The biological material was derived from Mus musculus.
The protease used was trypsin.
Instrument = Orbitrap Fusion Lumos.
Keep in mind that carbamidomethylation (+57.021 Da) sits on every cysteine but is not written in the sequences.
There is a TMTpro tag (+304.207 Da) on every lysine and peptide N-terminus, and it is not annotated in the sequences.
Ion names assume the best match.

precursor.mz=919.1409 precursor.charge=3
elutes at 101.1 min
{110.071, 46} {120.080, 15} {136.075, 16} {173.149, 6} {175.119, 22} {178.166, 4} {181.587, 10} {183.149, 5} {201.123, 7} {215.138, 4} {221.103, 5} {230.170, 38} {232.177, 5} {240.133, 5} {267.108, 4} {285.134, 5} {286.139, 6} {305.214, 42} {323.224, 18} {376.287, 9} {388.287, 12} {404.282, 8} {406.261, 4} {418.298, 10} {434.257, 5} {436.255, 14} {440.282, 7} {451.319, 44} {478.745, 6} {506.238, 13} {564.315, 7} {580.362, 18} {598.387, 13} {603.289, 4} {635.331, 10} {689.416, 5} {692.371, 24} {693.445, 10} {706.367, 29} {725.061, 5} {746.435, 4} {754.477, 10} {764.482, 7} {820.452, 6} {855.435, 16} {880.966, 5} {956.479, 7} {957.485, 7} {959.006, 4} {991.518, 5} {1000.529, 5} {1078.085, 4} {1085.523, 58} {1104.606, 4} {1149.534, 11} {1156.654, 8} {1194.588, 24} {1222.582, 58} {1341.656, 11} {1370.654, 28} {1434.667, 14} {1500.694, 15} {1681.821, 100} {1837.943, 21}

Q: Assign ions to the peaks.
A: 110.071 Imm-H; 120.080 Imm-F; 136.075 Imm-Y; 305.214 intact tag; 436.255 b1; 451.319 y1; 564.315 b2; 580.362 y2; 692.371 b3; 693.445 y3; 764.482 y4; 855.435 b4; 956.479 b5; 957.485 b5 iso1; 1085.523 b6; 1156.654 y8; 1194.588 a7; 1222.582 b7; 1500.694 b9

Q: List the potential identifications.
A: MQQYTEHFMVAGYTAIEK (99%)

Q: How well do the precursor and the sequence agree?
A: The error is +0.1 ppm relative to the theoretical m/z of 919.1408.

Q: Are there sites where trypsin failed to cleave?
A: No missed sites.

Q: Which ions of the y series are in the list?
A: y1, y2, y3, y4 and y8.

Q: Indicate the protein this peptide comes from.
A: Ephrin type-A receptor 2 (Epha2, Q03145), residues 919 to 936.